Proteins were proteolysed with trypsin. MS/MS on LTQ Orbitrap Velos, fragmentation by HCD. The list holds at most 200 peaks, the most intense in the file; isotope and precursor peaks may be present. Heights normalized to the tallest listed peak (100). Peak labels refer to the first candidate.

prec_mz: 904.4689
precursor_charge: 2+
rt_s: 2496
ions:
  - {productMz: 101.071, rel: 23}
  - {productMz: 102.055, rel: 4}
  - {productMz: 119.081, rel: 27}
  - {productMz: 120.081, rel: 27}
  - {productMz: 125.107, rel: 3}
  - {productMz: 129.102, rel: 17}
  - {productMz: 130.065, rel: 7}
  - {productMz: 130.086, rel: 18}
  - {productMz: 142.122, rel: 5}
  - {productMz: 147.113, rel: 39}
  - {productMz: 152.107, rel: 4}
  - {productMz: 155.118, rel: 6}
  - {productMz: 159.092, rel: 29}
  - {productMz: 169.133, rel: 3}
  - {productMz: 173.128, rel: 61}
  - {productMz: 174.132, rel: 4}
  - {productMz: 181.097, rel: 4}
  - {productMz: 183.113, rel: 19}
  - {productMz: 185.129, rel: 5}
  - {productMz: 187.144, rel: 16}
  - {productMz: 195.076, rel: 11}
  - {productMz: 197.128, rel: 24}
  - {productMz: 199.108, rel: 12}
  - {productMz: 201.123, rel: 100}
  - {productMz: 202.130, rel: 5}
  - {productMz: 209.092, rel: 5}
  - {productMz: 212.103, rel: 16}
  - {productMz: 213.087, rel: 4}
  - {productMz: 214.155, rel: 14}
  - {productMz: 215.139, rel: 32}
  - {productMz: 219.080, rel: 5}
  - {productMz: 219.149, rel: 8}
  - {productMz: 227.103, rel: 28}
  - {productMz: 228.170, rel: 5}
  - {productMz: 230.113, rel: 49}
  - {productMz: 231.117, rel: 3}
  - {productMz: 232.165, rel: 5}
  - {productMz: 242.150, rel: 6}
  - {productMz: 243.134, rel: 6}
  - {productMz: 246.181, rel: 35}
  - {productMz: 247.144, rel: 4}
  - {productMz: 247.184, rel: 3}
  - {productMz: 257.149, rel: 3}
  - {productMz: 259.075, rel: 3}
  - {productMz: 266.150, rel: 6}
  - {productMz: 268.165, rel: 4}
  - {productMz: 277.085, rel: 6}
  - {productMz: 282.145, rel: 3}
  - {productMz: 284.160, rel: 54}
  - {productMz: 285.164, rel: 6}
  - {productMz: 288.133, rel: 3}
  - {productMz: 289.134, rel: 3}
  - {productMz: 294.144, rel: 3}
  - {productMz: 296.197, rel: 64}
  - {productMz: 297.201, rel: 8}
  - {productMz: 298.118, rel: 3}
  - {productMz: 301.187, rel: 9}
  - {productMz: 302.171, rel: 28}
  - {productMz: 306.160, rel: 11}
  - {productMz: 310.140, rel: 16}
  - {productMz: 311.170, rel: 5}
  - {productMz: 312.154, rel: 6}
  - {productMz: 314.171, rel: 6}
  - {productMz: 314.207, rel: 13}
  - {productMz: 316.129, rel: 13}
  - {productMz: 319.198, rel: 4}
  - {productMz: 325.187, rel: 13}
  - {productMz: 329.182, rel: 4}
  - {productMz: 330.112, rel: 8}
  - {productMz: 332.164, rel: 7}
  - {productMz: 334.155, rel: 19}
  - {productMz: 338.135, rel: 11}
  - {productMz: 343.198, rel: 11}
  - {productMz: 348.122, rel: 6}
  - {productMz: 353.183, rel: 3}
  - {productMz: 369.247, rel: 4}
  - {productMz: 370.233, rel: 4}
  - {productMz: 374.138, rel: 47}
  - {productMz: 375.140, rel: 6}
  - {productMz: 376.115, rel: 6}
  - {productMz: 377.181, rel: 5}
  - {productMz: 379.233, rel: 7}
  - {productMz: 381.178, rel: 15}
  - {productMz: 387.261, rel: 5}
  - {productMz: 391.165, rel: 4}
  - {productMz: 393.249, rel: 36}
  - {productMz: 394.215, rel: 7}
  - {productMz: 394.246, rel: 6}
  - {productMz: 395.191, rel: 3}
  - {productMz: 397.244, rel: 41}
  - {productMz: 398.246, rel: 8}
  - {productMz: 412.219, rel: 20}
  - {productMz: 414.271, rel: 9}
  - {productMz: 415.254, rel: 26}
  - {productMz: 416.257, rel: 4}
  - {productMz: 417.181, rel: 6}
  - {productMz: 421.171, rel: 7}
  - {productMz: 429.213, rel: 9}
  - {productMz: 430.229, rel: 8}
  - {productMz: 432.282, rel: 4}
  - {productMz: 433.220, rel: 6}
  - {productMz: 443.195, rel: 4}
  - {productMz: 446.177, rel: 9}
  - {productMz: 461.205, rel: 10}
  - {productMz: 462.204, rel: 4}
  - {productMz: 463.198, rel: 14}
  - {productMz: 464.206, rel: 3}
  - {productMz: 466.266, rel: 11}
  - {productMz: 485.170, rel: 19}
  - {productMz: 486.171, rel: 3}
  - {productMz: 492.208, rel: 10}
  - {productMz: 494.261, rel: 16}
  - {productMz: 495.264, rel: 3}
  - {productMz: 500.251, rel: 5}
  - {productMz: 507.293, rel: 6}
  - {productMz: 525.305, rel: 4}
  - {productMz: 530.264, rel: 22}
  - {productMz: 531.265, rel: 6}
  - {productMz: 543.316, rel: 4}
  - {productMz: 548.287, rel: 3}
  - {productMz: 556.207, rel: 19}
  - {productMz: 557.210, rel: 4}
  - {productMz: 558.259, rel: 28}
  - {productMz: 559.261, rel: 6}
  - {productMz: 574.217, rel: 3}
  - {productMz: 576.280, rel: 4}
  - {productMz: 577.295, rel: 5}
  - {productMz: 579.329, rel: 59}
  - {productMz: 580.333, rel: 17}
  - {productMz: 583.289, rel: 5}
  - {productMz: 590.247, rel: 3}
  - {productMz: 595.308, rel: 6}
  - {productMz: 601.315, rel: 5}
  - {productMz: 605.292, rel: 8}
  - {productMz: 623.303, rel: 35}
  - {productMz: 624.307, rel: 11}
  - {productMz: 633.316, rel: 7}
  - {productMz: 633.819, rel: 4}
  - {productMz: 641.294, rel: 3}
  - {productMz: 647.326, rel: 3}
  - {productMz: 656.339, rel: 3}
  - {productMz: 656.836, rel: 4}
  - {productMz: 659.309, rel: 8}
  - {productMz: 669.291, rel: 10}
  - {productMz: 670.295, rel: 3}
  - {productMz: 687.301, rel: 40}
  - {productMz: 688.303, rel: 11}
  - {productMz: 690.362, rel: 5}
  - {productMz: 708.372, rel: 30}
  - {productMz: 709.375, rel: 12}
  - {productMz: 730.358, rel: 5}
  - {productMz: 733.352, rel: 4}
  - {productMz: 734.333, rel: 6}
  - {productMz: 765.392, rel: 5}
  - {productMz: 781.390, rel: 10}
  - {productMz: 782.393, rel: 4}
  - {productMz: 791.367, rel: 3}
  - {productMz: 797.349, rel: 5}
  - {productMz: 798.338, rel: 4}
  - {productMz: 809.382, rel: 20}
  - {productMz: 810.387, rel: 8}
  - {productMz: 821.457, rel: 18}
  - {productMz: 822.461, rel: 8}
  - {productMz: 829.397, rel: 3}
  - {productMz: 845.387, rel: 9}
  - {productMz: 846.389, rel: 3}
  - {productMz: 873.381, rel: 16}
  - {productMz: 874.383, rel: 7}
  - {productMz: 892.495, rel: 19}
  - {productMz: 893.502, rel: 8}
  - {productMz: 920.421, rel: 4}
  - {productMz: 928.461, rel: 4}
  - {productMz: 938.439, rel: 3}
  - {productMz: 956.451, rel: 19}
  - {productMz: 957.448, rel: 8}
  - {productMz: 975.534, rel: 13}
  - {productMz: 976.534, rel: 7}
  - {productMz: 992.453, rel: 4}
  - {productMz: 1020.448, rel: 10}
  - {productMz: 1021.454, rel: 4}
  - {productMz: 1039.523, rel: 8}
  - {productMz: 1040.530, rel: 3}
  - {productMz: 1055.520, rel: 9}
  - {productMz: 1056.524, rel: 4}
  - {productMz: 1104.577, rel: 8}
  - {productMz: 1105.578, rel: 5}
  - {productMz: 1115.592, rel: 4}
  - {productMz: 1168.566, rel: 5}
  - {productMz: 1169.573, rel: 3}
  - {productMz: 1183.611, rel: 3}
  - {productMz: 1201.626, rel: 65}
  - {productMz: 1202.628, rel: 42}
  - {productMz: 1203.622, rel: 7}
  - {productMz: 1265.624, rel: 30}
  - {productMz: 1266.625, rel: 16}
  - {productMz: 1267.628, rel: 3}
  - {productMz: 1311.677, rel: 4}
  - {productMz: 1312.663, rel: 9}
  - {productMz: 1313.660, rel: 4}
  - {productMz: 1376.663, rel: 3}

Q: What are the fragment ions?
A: 147.113: y1, 246.181: y2, 393.249: y3, 579.329: y4, 708.372: y5, 821.457: y6, 892.495: y7, 1039.523: y8, 1168.566: y9, 1265.624: y10, 633.316: y10 2+, 201.123: b2, 314.207: b3, 415.254: b4, 543.316: b5, 129.102: y1-H2O, 130.086: y1-NH3, 228.170: y2-H2O, 690.362: y5-H2O, 975.534: y8-CH4SO, 1104.577: y9-CH4SO, 576.280: y9-NH3 2+, 1201.626: y10-CH4SO, 601.315: y10-CH4SO 2+, 1376.663: y11-NH3, 183.113: b2-H2O, 296.197: b3-H2O, 397.244: b4-H2O, 525.305: b5-H2O, 173.128: a2, 387.261: a4, 284.160: int. SLT-H2O, 302.171: int. SLT, 314.171: int. ALE, 325.187: int. LTQ-H2O, 330.112: int. EM[Oxidation]A-H2O, 332.164: int. M[Oxidation]AL, 343.198: int. LTQ, 348.122: int. EM[Oxidation]A, 374.138: int. PEM[Oxidation], 429.213: int. LEW, 430.229: int. SLTQ, 433.220: int. WFV, 461.205: int. EM[Oxidation]AL, 463.198: int. EWF, 500.251: int. ALEW, 558.259: int. PEM[Oxidation]AL, 687.301: int. PEM[Oxidation]ALE, 101.071: immonium Q, 102.055: immonium E, 120.081: immonium F, 159.092: immonium W, 174.132: a2 13C, 247.184: y2 13C, 285.164: int. SLT-H2O 13C, 297.201: b3-H2O 13C, 375.140: int. PEM[Oxidation] 13C, 398.246: b4-H2O 13C, 416.257: b4 13C, 462.204: int. EM[Oxidation]AL 13C, 464.206: int. EWF 13C, 559.261: int. PEM[Oxidation]AL 13C, 580.333: y4 13C, 633.819: y10 2+ 13C, 688.303: int. PEM[Oxidation]ALE 13C, 709.375: y5 13C, 822.461: y6 13C, 893.502: y7 13C, 976.534: y8-CH4SO 13C, 1040.530: y8 13C, 1105.578: y9-CH4SO 13C, 1169.573: y9 13C, 1202.628: y10-CH4SO 13C, 1203.622: y10-CH4SO 13C2, 1266.625: y10 13C, 1267.628: y10 13C2

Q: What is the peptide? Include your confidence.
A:
* LSLTQPEM[Oxidation]ALEWFVK (confidence 99%)

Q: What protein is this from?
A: ATP-binding protein (JK351_12610, A0A8T5CEP5), residues 94 to 108; the same sequence is also encoded elsewhere (other genes: 1).